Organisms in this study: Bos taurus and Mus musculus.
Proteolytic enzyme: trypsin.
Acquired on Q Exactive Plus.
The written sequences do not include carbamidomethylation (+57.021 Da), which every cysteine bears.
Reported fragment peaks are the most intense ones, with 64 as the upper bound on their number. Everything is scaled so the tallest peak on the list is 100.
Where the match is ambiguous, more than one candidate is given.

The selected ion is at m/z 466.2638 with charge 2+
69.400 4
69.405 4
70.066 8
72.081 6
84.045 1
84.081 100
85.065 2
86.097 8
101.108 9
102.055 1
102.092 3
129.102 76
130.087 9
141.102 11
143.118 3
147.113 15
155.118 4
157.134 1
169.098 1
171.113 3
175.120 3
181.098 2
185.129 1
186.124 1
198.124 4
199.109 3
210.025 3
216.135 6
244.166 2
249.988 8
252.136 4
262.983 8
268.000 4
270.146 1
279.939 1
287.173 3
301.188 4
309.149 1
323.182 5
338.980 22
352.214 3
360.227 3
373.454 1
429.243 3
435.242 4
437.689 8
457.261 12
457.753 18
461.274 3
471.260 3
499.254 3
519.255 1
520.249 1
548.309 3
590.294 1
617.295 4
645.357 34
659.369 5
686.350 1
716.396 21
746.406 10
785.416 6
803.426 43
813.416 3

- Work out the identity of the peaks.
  {"147.113": "y1", "360.227": "y4", "461.274": "y5", "548.309": "y6", "645.357": "y7", "323.182": "y7++", "716.396": "y8", "803.426": "y9", "216.135": "b2", "287.173": "b3", "471.260": "b5", "686.350": "b8", "785.416": "b9", "129.102": "y1-H2O", "130.087": "y1-NH3", "198.124": "b2-H2O", "199.109": "b2-NH3", "270.146": "b3-NH3", "101.108": "a1", "457.261": "precursor-H2O++", "457.753": "precursor-NH3++", "499.254": "PSTGGV internal", "70.066": "immonium P", "72.081": "immonium V", "84.081": "immonium K-NH3"}

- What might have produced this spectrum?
  1. KSAPSTGGVK: high

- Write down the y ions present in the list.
  y1, y4, y5, y6, y7, y8 and y9.

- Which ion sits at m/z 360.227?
  m/z 360.227 represents y4, namely the last 4 residues (GGVK), charge 1+.

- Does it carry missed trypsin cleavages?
  The sequence shows 1: after K1.

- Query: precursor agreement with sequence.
  Theoretical m/z = 466.2640, thus error = -0.4 ppm.